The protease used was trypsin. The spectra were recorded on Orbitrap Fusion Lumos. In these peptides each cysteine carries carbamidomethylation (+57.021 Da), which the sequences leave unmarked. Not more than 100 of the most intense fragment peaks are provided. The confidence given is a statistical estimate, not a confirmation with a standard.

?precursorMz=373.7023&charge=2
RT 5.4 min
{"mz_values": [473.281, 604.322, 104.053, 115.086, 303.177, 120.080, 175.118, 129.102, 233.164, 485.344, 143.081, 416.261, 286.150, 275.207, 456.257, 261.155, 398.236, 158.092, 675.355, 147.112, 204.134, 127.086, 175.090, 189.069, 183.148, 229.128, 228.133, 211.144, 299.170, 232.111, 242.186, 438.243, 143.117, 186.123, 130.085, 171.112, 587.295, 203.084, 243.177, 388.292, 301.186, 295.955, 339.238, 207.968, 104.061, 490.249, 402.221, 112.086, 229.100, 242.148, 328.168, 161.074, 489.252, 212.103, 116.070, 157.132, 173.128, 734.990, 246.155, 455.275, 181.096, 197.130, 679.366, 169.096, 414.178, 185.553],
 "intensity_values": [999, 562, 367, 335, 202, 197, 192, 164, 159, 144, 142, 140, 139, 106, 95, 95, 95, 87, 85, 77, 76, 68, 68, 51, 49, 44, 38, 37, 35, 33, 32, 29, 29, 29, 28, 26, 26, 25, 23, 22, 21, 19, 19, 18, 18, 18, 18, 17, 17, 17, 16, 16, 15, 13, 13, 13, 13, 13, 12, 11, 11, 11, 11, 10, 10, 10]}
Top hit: AAMGLGAR
ID confidence: very strong, 99%
Calculated monoisotopic mass: 745.3905 Da | Explained intensity: 68% | Backbone bonds with an ion: 7 of 7 | Order not shown by the fragments: none
Fragment matches: 175.118: y1 | 246.155: y2 | 303.177: y3 | 416.261: y4 | 473.281: y5 | 604.322: y6 | 675.355: y7 | 143.081: b2 | 158.092: y1-NH3 | 229.128: y2-NH3 | 286.150: y3-NH3 | 456.257: y5-NH3 | 587.295: y6-NH3 | 115.086: a2 | 143.117: int. GL-CO | 161.074: int. MG-CO | 171.112: int. GL | 175.090: int. AM-CO | 189.069: int. MG | 203.084: int. AM | 228.133: int. GLG | 242.148: int. LGA | 299.170: int. GLGA | 104.053: immonium M | 112.086: immonium R-NH3